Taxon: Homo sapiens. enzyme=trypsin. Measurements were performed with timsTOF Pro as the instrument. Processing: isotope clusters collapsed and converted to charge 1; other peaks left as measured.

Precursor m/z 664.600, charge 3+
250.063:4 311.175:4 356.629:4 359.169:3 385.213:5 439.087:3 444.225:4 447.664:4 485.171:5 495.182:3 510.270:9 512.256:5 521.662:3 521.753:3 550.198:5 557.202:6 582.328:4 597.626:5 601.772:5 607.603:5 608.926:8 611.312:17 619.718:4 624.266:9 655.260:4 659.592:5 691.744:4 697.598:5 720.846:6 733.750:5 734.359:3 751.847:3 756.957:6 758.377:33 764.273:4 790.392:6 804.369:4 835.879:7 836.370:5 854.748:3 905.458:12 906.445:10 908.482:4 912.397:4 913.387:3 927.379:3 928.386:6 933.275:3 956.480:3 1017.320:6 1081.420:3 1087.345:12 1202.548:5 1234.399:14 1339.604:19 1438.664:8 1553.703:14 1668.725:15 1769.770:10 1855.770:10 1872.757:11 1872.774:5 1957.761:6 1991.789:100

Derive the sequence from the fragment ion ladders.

A precursor at m/z 664.600 with charge 3+ means a neutral mass of 1990.778 Da.

y series, C-terminal residue first, counted from water plus a proton (19.018):
y? 510.270: +491.252 = residues not identified by this step
y? 611.312: +101.042 = T
y? 758.377: +147.065 = F
y? 905.458: +147.081 = F
y? 1202.548: +297.090 = possibly C(+57.02) + H (order not shown)
y? 1339.604: +137.056 = H
y? 1438.664: +99.060 = V
y? 1553.703: +115.039 = D
y? 1668.725: +115.022 = D
y? 1769.770: +101.045 = T
Gap from the last y ion to MH+: 222.02 = C(+119.00)

Series: b; read from: N-terminus; start: a proton (1.007):
b? 439.087: +438.080 = residues not identified by this step
b? 1087.345: +648.258 = residues not identified by this step
b? 1234.399: +147.054 = F

Together the steps give C[Cysteinyl]TDDVH[297.090 Da]FFT[491.252 Da], with each open stretch written as its mass.

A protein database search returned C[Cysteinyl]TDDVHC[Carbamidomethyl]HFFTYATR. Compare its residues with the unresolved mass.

297.090 = C[Carbamidomethyl]H (calculated 297.090)
491.252 = YATR (calculated 491.249)
The whole peptide comes to 1990.776 Da, against 1990.778 measured.

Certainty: highly likely
Explained peaks: parent at 1991.789; y6 at 758.377; y10 at 1339.604; y5 at 611.312; y13 at 1668.725; y12 at 1553.703; b9 at 1234.399; y7 at 905.458; b8 at 1087.345; y14 at 1769.770; y4 at 510.270; y11 at 1438.664; y9++ at 601.772; y9 at 1202.548; y7-H2O++ at 444.225; y8++ at 521.753; b3 at 439.087